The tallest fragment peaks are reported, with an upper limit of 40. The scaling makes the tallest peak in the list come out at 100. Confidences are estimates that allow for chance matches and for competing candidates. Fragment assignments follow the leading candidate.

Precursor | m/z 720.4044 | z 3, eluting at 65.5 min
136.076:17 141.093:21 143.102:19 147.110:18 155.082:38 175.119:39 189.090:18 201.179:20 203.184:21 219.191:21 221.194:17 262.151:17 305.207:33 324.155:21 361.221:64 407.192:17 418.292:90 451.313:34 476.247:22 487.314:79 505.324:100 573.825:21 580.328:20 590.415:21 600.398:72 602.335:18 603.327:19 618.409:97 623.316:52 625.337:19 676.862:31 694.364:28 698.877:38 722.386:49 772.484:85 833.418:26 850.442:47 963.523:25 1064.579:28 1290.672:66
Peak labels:
ion	m/z
y1	175.119
y2	262.151
y3	361.221
y4	476.247
y5	623.316
y6	722.386
y7	850.442
y8	963.523
y9	1064.579
y11	1290.672
y12^2+	694.364
b1	418.292
b2	505.324
b3	618.409
b5	772.484
y7-NH3	833.418
b2-H2O	487.314
b3-H2O	600.398
a3	590.415
internal PG	155.082
internal PPE	324.155
Peptide: (+304.21)-ISIPGPPETLQVFDVSR
Assignment confidence: high
PTMs: an iTRAQ 8-plex tag on the N-terminus; Elemental formula: C91[13C]7H159N24[15N]O29; Mass error: -1.3 ppm; Explained intensity: 72%; Bond coverage: 14 of 16; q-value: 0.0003; Residues whose order the peaks leave open: P4-G5, P7-E8

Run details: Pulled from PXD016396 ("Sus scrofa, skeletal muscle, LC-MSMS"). Sample species: Sus scrofa domesticus. Sample details: run type: fraction series; strain: Duroc x Landrace x Large White crossbred; material: longissimus dorsi skeletal muscle; multiplexed diets: control (1.31% lysine), lysine deficiency (0.83% lysine), lysine rescue, pooled reference; fraction: 8. Peptides were produced with trypsin as the protease. The instrument was Orbitrap Fusion, and the fragmentation method was HCD.